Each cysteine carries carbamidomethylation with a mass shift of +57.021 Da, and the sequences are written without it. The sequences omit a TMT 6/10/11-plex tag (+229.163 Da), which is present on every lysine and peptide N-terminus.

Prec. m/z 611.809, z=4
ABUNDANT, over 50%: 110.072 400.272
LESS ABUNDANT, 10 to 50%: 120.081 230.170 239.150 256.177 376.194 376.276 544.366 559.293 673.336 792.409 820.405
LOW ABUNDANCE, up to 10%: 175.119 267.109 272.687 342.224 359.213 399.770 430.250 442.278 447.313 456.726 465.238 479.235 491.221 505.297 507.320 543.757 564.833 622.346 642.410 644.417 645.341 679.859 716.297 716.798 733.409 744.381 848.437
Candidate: EAENFHEDDDVDVRPAK
Conf.: very strong
PTMs: only the fixed ones; Monoisotopic mass: 2443.2021 Da; Share of listed intensity explained: 80%; Backbone bonds with an ion: 14 of 16; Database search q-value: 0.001; Organism: Mus musculus
What each peak is: H immonium (110.072) | F immonium (120.081) | intact tag (230.170) | int. VR (256.177) | int. HE (267.109) | y3 2+ (272.687) | y4-NH3 2+ (342.224) | b1 (359.213) | y1 (376.276) | y5 2+ (400.272) | b2 (430.250) | y2 (447.313) | b6 2+ (479.235) | y7 2+ (507.320) | b7 2+ (543.757) | y3 (544.366) | b3 (559.293) | y8 2+ (564.833) | y9 2+ (622.346) | a4 (645.341) | b4 (673.336) | y10 2+ (679.859) | b10 2+ (716.297) | b10 2+ isotope (716.798) | y11 2+ (744.381) | a5 (792.409) | b5 (820.405)

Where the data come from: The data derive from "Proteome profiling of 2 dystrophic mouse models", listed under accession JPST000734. The origin of the sample is Mus musculus. Sample conditions: strain: C57BL/6 background; material: tibialis anterior muscle; health: mixed: healthy and Duchenne muscular dystrophy models; multiplexed genotypes: wild type, mdx, mdx52 (3 mice each); fraction: IEF fraction 26. Enzyme: trypsin. Run on Q Exactive, fragmented with HCD.